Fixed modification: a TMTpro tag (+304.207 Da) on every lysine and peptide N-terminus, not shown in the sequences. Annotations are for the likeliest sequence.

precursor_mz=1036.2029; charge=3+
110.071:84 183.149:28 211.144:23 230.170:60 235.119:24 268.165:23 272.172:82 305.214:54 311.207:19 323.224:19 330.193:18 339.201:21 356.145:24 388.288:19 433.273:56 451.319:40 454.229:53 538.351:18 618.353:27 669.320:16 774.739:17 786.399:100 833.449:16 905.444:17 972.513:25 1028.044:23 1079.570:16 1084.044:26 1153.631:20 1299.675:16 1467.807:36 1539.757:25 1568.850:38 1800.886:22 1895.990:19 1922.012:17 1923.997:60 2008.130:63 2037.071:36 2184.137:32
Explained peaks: 110.071 is immonium H, 183.149 is internal PL-CO, 211.144 is internal PL, 235.119 is internal HP, 268.165 is internal PLG, 305.214 is whole tag, 339.201 is internal PLGA, 356.145 is internal PEE, 433.273 is b1, 454.229 is internal PLGAD, 618.353 is b4, 786.399 is y8, 833.449 is b6, 905.444 is y9-H2O, 1028.044 is y16-NH3^2, 1467.807 is b9, 1568.850 is b10, 1895.990 is a13, 1923.997 is b13, 2037.071 is b14, 2184.137 is b15
Best candidate: QGGASQSDKTPEELFHPLGADSQV - 90%
Mass error: +0.2 ppm; Intensity explained: 59%; From protein: Solute carrier family 2, facilitated glucose transporter member 1 (Slc2a1, P17809); Position in protein: 469-492; Taxon: Mus musculus; Precursor neutral mass: 3105.587 Da; Order taken from the database: G2-A4, S5-Q6, S7-K9, P11-E13, P17-V24

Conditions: This one is from Mus musculus. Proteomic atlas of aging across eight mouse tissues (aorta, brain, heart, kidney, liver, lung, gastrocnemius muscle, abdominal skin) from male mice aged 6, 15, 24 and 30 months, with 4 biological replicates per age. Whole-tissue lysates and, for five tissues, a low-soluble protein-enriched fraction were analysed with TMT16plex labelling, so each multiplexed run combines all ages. Experimental condition: strain: C57BL/6J; genotype: wild type; mixed in run: ages 6, 15, 24 and 30 months. Digestion protease: trypsin. Instrument | Orbitrap Fusion Lumos.